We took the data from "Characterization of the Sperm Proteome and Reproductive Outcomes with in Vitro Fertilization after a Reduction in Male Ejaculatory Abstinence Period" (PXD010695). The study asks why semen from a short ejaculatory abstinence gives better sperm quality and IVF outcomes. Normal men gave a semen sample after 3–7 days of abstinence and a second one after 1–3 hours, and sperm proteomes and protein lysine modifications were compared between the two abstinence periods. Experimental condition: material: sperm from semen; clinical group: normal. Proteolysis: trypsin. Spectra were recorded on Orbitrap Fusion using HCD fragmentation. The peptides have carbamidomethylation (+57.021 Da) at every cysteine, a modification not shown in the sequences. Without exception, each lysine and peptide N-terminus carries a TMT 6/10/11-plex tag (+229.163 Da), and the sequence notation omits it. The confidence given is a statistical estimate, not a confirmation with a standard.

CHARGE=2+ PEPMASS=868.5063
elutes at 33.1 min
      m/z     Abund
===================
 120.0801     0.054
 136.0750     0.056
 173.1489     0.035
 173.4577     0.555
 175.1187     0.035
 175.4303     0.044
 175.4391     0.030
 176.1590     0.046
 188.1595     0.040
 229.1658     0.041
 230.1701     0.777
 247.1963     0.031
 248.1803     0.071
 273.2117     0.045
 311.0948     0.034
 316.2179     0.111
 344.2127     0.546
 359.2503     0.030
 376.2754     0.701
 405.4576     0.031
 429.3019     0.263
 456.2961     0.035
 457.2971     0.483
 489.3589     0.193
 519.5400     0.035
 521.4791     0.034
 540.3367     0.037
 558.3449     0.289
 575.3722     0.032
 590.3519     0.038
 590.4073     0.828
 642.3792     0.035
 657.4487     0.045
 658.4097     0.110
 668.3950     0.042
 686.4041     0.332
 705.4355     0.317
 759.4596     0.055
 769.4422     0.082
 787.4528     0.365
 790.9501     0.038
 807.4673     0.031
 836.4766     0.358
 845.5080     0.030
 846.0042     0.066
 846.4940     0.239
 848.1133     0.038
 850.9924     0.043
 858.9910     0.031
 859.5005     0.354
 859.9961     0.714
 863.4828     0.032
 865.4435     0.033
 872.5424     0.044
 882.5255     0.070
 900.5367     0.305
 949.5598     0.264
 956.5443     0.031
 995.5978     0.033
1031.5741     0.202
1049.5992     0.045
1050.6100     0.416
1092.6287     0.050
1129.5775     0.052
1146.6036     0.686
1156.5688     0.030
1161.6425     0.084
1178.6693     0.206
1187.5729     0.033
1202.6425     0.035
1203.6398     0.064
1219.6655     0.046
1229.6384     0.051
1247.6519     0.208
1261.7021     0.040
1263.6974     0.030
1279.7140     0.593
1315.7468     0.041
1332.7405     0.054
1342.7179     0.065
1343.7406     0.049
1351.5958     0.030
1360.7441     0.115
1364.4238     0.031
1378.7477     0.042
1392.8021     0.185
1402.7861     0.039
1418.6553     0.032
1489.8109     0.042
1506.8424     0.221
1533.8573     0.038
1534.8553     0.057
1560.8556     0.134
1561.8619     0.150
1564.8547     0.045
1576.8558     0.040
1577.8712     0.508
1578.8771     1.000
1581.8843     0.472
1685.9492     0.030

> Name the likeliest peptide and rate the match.
NITQTLMDTLK (very strong)

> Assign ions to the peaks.
m/z 230.1701: intact tag
m/z 316.2179: a1
m/z 344.2127: b1
m/z 359.2503: y1-NH3
m/z 376.2754: y1
m/z 429.3019: a2
m/z 457.2971: b2
m/z 489.3589: y2
m/z 540.3367: b3-H2O
m/z 558.3449: b3
m/z 590.4073: y3
m/z 658.4097: a4
m/z 668.3950: b4-H2O
m/z 686.4041: b4
m/z 705.4355: y4
m/z 759.4596: a5
m/z 769.4422: b5-H2O
m/z 787.4528: b5
m/z 836.4766: y5
m/z 859.5005: precursor-H2O^2
m/z 859.9961: precursor-NH3^2
m/z 872.5424: a6
m/z 882.5255: b6-H2O
m/z 900.5367: b6
m/z 949.5598: y6
m/z 1031.5741: b7
m/z 1050.6100: y7
m/z 1129.5775: b8-NH3
m/z 1146.6036: b8
m/z 1161.6425: y8-NH3
m/z 1178.6693: y8
m/z 1229.6384: b9-H2O
m/z 1247.6519: b9
m/z 1261.7021: y9-H2O
m/z 1279.7140: y9
m/z 1332.7405: a10
m/z 1342.7179: b10-H2O
m/z 1360.7441: b10
m/z 1392.8021: y10

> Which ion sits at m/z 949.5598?
That peak, m/z 949.5598, is y6: the last 6 residues (LMDTLK), charge 1+.

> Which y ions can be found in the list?
y1, y2, y3, y4, y5, y6, y7, y8, y9 and y10.

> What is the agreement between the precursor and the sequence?
Compared with the calculated m/z (868.5051), the error amounts to +1.4 ppm.

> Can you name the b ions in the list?
b1, b2, b3, b4, b5, b6, b7, b8, b9 and b10.